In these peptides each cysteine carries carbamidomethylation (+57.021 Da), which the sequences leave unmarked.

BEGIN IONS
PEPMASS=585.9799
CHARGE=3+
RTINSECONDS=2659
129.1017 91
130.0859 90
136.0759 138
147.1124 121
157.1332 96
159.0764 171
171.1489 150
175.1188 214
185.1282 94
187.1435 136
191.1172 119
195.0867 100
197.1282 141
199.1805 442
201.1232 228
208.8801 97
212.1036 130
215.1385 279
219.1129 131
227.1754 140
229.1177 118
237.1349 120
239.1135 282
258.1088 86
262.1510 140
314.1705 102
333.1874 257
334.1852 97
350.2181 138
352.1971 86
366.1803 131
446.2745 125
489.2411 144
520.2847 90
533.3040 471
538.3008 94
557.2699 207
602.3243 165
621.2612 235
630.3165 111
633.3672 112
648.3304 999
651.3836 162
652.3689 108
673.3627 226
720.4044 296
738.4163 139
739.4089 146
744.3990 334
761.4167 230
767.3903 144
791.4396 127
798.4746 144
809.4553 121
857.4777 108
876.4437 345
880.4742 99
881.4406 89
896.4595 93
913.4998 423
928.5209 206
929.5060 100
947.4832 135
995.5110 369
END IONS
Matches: {"VHLSTLSAADIDSLASR": 0.99}
Chemical formula: C74H126N22O27; Monoisotopic mass: 1754.9163 Da; Intensity explained: 56%; Source protein: Ppx/GppA family phosphatase (RAM_42090, A0A9R0P638); Protein positions: 239-255; Taxon: Amycolatopsis mediterranei; Stretches of unproven order: V1-H2, S4-T5
Assignments: 175.1188 [y1]; 262.1510 [y2]; 333.1874 [y3]; 446.2745 [y4]; 533.3040 [y5]; 648.3304 [y6]; 761.4167 [y7]; 876.4437 [y8]; 947.4832 [y9]; 237.1349 [b2]; 350.2181 [b3]; 538.3008 [b5]; 651.3836 [b6]; 738.4163 [b7]; 809.4553 [b8]; 995.5110 [b10]; 630.3165 [y6-H2O]; 744.3990 [y7-NH3]; 520.2847 [b5-H2O]; 633.3672 [b6-H2O]; 720.4044 [b7-H2O]; 791.4396 [b8-H2O]; 157.1332 [internal LA-CO]; 159.0764 [internal SA]; 185.1282 [internal LA]; 187.1435 [internal TL-CO]; 197.1282 [internal TL-H2O]; 201.1232 [internal LS]; 215.1385 [internal TL]; 229.1177 [internal DI]; 258.1088 [internal AAD]

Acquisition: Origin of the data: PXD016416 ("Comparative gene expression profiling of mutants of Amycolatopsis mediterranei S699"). The sample analysed here came from Amycolatopsis mediterranei S699. The sample: material: cells. Enzyme: trypsin. Spectra were acquired on Q Exactive.